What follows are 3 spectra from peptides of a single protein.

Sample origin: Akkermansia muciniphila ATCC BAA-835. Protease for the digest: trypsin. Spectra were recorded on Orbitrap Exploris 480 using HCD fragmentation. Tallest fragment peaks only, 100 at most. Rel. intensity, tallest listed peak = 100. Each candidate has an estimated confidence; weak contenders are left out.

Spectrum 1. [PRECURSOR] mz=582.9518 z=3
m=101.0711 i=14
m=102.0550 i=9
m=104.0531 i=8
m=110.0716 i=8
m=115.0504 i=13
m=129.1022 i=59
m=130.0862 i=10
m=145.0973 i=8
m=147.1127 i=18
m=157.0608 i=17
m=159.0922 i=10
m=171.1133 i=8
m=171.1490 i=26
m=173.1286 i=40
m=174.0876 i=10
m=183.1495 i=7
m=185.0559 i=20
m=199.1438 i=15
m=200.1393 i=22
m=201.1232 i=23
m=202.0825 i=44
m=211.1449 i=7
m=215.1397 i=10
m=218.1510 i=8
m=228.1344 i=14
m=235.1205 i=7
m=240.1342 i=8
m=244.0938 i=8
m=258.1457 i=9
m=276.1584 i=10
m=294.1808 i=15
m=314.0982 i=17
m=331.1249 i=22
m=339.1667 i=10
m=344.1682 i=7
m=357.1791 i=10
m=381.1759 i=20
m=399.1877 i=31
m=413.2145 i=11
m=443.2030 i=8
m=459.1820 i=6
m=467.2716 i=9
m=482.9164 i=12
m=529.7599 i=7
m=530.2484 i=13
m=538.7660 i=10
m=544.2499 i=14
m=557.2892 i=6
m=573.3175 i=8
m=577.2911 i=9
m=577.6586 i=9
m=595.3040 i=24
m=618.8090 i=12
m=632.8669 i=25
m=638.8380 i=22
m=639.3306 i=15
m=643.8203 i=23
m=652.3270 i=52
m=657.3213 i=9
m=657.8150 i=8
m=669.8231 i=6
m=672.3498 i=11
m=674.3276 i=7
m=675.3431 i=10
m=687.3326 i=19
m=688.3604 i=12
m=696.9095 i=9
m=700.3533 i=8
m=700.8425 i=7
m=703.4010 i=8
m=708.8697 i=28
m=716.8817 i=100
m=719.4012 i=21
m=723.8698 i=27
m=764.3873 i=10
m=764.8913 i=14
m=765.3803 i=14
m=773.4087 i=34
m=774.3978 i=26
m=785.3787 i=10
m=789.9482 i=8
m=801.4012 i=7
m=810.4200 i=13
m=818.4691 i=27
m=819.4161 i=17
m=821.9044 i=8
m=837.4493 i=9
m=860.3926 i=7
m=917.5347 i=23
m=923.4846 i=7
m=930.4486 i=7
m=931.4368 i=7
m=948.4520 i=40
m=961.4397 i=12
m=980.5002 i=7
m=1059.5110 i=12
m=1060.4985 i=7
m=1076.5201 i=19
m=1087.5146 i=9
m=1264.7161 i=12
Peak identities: 147.1127 y1 +K | 276.1584 y2 +E | 413.2145 y3 +H | 544.2499 y4 +M | 672.3498 y5 +K | 819.4161 y6 +F | 948.4520 y7 +E | 1076.5201 y8 +Q | 538.7660 y8^2 | 595.3040 y9^2 +L | 652.3270 y10^2 +N | 708.8697 y11^2 +I | 202.0825 b2 +SN | 331.1249 b3 +E | 129.1022 y1-18 | 130.0862 y1-17 | 258.1457 y2-18 | 801.4012 y6-18 | 930.4486 y7-18 | 931.4368 y7-17 | 529.7599 y8-18^2 | 530.2484 y8-17^2 | 643.8203 y10-17^2 | 700.3533 y11-17^2 | 764.3873 y12-18^2 | 821.9044 y13-17^2 | 185.0559 b2-17 | 314.0982 b3-17 | 174.0876 a2 | 339.1667 internal NEI-18 | 357.1791 internal NEI | 101.0711 immonium Q | 102.0550 immonium E | 104.0531 immonium M | 110.0716 immonium H | 764.8913 y12-18^2 isotope
Possible identities:
* SNEINLQEFKMHEK, 90%

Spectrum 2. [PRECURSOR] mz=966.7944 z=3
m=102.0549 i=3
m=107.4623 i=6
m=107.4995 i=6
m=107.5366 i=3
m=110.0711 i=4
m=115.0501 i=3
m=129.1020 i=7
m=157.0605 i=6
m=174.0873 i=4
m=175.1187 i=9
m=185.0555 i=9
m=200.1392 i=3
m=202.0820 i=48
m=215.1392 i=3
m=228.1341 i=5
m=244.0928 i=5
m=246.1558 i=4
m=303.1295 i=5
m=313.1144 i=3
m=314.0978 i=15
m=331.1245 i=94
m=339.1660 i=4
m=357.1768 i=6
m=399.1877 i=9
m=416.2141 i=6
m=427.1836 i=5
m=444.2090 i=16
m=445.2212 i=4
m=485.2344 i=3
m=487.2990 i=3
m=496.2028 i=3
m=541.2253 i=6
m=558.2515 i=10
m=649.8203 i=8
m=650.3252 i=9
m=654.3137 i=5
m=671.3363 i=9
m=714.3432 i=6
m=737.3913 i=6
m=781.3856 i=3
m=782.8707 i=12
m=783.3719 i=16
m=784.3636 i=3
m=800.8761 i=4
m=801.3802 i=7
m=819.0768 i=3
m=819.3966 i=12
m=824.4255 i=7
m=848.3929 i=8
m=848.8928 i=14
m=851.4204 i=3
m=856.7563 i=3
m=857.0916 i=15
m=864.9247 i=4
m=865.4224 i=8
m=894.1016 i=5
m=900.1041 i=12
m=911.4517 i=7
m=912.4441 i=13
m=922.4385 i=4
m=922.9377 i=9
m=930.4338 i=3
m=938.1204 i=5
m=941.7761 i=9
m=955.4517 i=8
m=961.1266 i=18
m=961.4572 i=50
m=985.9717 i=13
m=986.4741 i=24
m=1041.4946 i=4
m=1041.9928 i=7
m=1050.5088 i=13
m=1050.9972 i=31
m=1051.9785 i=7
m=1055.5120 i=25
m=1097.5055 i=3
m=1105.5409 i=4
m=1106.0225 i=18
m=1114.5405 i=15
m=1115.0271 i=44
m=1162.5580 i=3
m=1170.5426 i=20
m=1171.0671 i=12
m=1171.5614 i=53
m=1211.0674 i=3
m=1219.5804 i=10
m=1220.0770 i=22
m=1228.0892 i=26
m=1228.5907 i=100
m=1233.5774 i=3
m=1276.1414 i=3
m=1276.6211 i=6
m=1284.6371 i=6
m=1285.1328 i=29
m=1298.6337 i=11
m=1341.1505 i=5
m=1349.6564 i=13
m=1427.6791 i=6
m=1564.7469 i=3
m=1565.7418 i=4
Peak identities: 175.1187 y1 +R | 246.1558 y2 +A | 487.2990 y4 +QI | 737.3913 y6 +SY | 824.4255 y7 +S | 911.4517 y8 +S | 1055.5120 y10 +SG | 1170.5426 y11 +D | 1298.6337 y12 +K | 649.8203 y12^2 | 1427.6791 y13 +E | 714.3432 y13^2 | 1564.7469 y14 +H | 782.8707 y14^2 | 848.3929 y15^2 +M | 912.4441 y16^2 +K | 985.9717 y17^2 +F | 1171.0671 y20^2 +LQE | 1228.0892 y21^2 +N | 1284.6371 y22^2 +I | 856.7563 y22^3 | 202.0820 b2 +SN | 331.1245 b3 +E | 444.2090 b4 +I | 558.2515 b5 +N | 671.3363 b6 +L | 800.8761 b13^2 | 864.9247 b14^2 +K | 922.4385 b15^2 +D | 1041.4946 y18-18^2 | 1162.5580 y20-17^2 | 1219.5804 y21-17^2 | 185.0555 b2-17 | 313.1144 b3-18 | 314.0978 b3-17 | 427.1836 b4-17 | 541.2253 b5-17 | 654.3137 b6-17 | 781.3856 b7-18 | 174.0873 a2 | 303.1295 a3 | 416.2141 a4 | 961.1266 precursor-17^3 | 200.1392 internal IN-28 | 228.1341 internal IN | 244.0928 internal NE | 339.1660 internal NEI-18 | 357.1768 internal NEI | 485.2344 internal NLQE | 102.0549 immonium E | 110.0711 immonium H | 650.3252 y12^2 isotope | 783.3719 y14^2 isotope | 801.3802 b13^2 isotope | 848.8928 y15^2 isotope | 865.4224 b14^2 isotope | 922.9377 b15^2 isotope | 961.4572 precursor-17^3 isotope | 986.4741 y17^2 isotope | 1041.9928 y18-18^2 isotope | 1220.0770 y21-17^2 isotope | 1565.7418 y14 isotope
Possible identities:
* SNEINLQEFKMHEKDSGSSSYQIAR, 99%

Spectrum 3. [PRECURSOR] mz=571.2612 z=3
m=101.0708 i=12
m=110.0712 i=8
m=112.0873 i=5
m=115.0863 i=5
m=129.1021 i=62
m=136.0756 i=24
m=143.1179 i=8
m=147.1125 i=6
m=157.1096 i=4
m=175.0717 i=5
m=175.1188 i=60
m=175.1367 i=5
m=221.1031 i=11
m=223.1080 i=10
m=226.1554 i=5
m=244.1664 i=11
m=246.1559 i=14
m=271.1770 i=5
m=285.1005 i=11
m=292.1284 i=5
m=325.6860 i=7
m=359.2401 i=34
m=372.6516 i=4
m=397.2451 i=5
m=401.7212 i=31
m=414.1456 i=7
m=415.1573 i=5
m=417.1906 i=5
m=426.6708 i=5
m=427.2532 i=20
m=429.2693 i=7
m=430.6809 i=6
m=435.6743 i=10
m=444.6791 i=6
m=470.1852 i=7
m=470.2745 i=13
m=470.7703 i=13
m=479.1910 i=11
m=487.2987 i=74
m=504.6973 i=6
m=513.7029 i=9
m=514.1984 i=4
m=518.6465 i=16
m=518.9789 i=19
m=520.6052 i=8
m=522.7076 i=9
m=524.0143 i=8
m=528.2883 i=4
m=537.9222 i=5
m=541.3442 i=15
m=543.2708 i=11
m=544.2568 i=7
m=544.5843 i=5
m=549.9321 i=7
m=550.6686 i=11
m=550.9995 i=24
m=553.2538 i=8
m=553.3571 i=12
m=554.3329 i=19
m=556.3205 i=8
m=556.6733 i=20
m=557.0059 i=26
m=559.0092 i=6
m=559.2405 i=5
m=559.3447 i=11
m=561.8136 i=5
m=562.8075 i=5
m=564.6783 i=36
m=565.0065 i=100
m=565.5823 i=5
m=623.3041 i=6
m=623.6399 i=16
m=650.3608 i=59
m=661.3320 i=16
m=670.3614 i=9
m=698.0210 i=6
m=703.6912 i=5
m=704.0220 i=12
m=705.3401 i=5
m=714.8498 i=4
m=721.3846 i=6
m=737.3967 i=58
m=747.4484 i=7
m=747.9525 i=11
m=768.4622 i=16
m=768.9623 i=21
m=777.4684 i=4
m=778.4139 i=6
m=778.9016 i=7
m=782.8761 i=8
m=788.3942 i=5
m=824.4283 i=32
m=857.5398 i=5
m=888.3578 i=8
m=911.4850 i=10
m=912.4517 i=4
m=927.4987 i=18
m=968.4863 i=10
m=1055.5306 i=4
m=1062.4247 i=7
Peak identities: 175.1188 y1 +R | 246.1559 y2 +A | 359.2401 y3 +I | 487.2987 y4 +Q | 650.3608 y5 +Y | 325.6860 y5^2 | 737.3967 y6 +S | 824.4283 y7 +S | 968.4863 y9 +GS | 1055.5306 y10 +S | 782.8761 y14^2 | 285.1005 b2 +M(+15.99)H | 414.1456 b3 +E | 372.6516 b6^2 +KDS | 888.3578 b8 +GS | 444.6791 b8^2 | 1062.4247 b10 +SS | 157.1096 y1-18 | 470.2745 y4-17 | 705.3401 y13-18^2 | 221.1031 b2-64 | 435.6743 b8-18^2 | 479.1910 b9-18^2 | 522.7076 b10-18^2 | 549.9321 precursor-64^3 | 565.5823 precursor-17^3 | 101.0708 immonium Q | 110.0712 immonium H | 112.0873 immonium R-17 | 136.0756 immonium Y
Possible identities:
* M(+15.99)HEKDSGSSSYQIAR, 99%

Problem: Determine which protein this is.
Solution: Small ribosomal subunit protein uS15 (rpsO, B2UNB0).

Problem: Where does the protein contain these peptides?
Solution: SNEINLQEFKMHEK (2-15), SNEINLQEFKMHEKDSGSSSYQIAR (2-26), MHEKDSGSSSYQIAR (12-26).

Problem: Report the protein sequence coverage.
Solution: A total of 25 of 84 residues (30%).